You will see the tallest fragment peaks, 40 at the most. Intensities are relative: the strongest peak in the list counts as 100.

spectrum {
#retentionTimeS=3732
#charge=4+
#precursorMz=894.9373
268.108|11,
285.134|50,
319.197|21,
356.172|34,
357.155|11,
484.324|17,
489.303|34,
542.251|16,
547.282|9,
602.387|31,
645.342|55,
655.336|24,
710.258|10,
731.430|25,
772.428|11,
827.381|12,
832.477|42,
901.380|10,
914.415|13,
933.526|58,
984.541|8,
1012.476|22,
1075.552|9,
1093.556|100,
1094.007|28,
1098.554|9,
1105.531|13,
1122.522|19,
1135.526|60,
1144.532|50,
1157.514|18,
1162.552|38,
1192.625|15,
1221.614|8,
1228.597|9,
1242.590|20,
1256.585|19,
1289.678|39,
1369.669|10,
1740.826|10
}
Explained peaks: 319.20 (y3), 489.30 (y5), 602.39 (y6), 731.43 (y7), 832.48 (y8), 933.53 (y9), 1093.56 (y10), 547.28 (y10^2+), 1192.63 (y11), 1289.68 (y12), 645.34 (y12^2+), 285.13 (b2), 356.17 (b3), 542.25 (b4), 655.34 (b5), 827.38 (b7), 914.42 (b8), 1157.51 (b10), 1256.59 (b11), 1369.67 (b12), 1740.83 (b15), 1012.48 (b18^2+), 1094.01 (b19^2+), 1144.53 (b20^2+), 1242.59 (b22^2+), 1075.55 (y10-18), 1135.53 (b20-18^2+), 1228.60 (a11)
Candidates:
  FHAWLGDSWGVLFSHPADYTPVC[Carbamidomethyl]TTELGLTAK | 99%
Modified residues: carbamidomethylation on C23 | Chemical formula: C166H238N40O47S | Calculated monoisotopic mass: 3575.7184 Da | Intensity explained: 84% | Backbone bonds with an ion: 21 of 31 | Source protein: Peroxiredoxin (H16_A2819, Q0K7X4) | Protein positions: 23-54

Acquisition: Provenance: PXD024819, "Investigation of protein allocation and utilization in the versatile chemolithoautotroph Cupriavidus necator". Organism(s): Cupriavidus necator H16. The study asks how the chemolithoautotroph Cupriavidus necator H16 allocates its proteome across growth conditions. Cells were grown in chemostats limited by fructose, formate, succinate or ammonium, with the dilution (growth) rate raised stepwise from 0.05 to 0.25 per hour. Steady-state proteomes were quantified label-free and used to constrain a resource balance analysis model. Recorded for this sample: strain: H16 (DSM 428); genome: GCA_000009285.2; material: whole cells; setting: chemostat steady state; medium: minimal medium, ammonium limitation (fructose carbon source); dilution rate: 0.25 per hour. Digestion: trypsin. Spectra from Q Exactive HF, fragmentation method HCD.